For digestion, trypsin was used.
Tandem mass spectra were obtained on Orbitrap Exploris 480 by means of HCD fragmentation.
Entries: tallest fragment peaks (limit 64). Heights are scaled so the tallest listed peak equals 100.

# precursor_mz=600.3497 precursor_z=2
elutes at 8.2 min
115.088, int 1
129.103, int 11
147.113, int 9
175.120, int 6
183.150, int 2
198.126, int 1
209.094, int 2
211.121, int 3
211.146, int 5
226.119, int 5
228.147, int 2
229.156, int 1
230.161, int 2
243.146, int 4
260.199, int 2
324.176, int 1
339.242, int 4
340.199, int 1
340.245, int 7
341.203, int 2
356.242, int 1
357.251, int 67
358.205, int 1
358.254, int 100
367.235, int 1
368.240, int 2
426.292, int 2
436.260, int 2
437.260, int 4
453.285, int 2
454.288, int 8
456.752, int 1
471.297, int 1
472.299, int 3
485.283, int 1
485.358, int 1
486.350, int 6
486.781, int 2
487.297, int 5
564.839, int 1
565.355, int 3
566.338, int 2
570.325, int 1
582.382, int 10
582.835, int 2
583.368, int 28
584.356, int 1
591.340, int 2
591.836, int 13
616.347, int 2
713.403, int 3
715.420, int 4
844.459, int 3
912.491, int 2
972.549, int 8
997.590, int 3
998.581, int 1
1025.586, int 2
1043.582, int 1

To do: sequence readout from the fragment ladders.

Neutral mass 1198.685 Da (precursor m/z 600.3497, 2+).

For the y series, read from the C-terminus and start from water plus a proton (19.018):
y1 175.120: +156.102 = R
y(n) 487.297: +312.177 = residues not identified by this step
y(n) 616.347: +129.050 = E
y(n) 715.420: +99.073 = V
y(n) 844.459: +129.039 = E
y(n) 972.549: +128.090 = K
Gap from the last y ion to MH+: 227.14 = possibly A + R, or L/I + N, or Q + V

Take a proton (1.007) as the start and read the b series from the N-terminus:
b2 228.147: +227.140 = possibly A + R, or L/I + N, or Q + V
b3 356.242: +128.095 = K
b4 485.283: +129.041 = E
b5 584.356: +99.073 = V
b6 713.403: +129.047 = E
b8 912.491: +199.088 = possibly A + Q
b9 1025.586: +113.095 = L/I
The gap from the last b ion to the whole peptide (MH+, less water) is 156.10, which corresponds to R

What the steps support is (227.140 Da)KEVE(199.088 Da)LR; they leave the rest open. I and L are not distinguished.

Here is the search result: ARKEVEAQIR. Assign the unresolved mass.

AR weighs 227.138, for the gap of 227.140.
AQ weighs 199.096, for the gap of 199.088.
Peptide mass: 1198.678 Da (calculated).

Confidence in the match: 99%
Labelled peaks: y1 = 175.120; b2-NH3 = 211.121; b2 = 228.147; b3 = 356.242; y6^2+ = 358.205; b8^2+ = 456.752; b4 = 485.283; y8^2+ = 486.781; y4 = 487.297; y9^2+ = 564.839; b5-H2O = 566.338; b5 = 584.356; p-H2O^2+ = 591.340; p-NH3^2+ = 591.836; y5 = 616.347; b6 = 713.403; y6 = 715.420; y7 = 844.459; b8 = 912.491; y8 = 972.549; a9 = 997.590; b9 = 1025.586